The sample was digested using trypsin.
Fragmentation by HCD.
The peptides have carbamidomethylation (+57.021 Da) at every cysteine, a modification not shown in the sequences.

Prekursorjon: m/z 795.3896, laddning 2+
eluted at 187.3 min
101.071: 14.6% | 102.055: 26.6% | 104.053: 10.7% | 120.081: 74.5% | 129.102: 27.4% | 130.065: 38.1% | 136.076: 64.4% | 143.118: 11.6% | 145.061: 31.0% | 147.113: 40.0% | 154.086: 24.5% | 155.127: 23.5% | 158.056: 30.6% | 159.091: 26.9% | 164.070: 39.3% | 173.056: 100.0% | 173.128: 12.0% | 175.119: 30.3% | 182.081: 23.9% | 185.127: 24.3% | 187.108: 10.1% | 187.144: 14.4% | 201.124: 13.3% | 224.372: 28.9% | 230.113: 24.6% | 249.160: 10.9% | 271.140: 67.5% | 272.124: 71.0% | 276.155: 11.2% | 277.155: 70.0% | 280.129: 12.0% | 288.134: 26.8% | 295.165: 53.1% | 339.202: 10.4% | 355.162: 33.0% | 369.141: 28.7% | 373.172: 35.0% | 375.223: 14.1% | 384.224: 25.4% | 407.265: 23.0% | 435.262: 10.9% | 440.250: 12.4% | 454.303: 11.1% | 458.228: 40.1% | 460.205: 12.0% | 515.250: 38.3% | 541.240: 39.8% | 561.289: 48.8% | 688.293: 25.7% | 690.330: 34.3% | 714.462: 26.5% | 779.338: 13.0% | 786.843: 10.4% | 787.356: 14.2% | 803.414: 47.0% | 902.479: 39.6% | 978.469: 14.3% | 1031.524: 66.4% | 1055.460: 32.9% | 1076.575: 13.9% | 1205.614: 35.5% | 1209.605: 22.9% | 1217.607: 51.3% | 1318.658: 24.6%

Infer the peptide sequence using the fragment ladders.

The neutral mass is 1588.765 Da for the 2+ precursor at m/z 795.3896.

The y series goes from the C-terminus, and its starting value is water plus a proton (19.018):
y1 147.113: +128.095 = K
y2 276.155: +129.042 = E
y3 375.223: +99.068 = V
y ion 561.289: +186.066 = possibly W, or A + D, or E + G (order not shown)
y ion 690.330: +129.041 = E
y ion 803.414: +113.084 = L/I
y ion 902.479: +99.065 = V
y ion 1031.524: +129.045 = E
y ion 1217.607: +186.083 = W
y ion 1318.658: +101.051 = T
From the final y ion to the whole peptide (MH+): 271.11 = possibly D + R (order not shown)

The b ions, taken from the N-terminus, build up from a proton (1.007):
b ion 173.056: +172.049 = possibly D + G (order not shown)
b ion 272.124: +99.068 = V
b ion 373.172: +101.048 = T
b ion 688.293: +315.121 = possibly E + W (order not shown)
b ion 787.356: +99.063 = V

Combined: <172.049>VTWEVLE<186.066>VEK. These steps give only the mass of each gap. L = Leu or Ile.

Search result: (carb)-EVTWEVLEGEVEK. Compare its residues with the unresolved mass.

- (carb)-E: calculated 172.048, observed 172.049
- GE: calculated 186.064, observed 186.066
The peptide's calculated mass is 1588.762 Da.

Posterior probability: 0.99
Labelled peaks: 173.056 -> b1, 272.124 -> b2, 1031.524 -> y9, 1217.607 -> y10, 561.289 -> y5, 803.414 -> y7, 147.113 -> y1, 541.240 -> b4-H2O, 902.479 -> y8, 373.172 -> b3, 690.330 -> y6, 355.162 -> b3-H2O, 145.061 -> a1, 129.102 -> y1-H2O, 159.091 -> imm(W), 102.055 -> imm(E), 688.293 -> b5, 1318.658 -> y11, 787.356 -> b6, 375.223 -> y3, 276.155 -> y2